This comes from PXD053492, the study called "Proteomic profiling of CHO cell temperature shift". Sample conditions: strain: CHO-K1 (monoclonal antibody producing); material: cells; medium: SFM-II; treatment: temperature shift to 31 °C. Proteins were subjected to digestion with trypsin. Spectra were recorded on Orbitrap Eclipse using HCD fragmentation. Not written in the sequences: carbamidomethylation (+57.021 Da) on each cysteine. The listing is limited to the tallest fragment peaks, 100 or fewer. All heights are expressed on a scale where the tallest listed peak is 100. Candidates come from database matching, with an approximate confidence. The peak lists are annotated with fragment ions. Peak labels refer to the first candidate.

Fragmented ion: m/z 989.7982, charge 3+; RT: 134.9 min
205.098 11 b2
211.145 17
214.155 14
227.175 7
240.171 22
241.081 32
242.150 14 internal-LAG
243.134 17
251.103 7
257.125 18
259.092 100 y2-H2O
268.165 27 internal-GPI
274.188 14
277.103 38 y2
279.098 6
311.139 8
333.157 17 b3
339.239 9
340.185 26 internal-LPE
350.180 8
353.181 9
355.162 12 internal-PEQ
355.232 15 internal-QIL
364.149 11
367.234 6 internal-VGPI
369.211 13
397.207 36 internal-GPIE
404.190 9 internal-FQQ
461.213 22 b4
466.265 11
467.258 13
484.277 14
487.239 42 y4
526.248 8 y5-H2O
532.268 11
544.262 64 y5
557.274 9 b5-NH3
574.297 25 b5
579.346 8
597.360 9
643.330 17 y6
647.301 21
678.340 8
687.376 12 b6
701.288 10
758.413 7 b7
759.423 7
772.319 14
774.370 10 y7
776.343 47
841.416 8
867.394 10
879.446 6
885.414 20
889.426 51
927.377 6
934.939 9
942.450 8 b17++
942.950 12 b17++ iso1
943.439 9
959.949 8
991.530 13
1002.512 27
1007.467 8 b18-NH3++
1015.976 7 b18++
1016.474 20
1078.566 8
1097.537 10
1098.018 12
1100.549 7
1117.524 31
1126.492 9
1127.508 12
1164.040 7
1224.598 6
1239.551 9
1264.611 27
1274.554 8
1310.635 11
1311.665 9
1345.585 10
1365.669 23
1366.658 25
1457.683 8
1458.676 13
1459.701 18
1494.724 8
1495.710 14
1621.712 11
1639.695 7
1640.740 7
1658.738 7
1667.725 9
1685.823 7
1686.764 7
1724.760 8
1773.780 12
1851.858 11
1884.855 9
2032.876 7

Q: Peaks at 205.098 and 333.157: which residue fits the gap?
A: The match is glutamine (Q): gap 128.059, residue mass 128.059.

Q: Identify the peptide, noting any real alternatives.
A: GFQQILAGDYDHLPEQAFYMVGPIEE (0.99)

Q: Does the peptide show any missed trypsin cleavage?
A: Missed sites: 0.

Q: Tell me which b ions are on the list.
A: b2, b3, b4, b5, b6, b7, b17 and b18.

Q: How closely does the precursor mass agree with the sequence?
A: From the calculated m/z, 989.8005, an error of -2.3 ppm follows.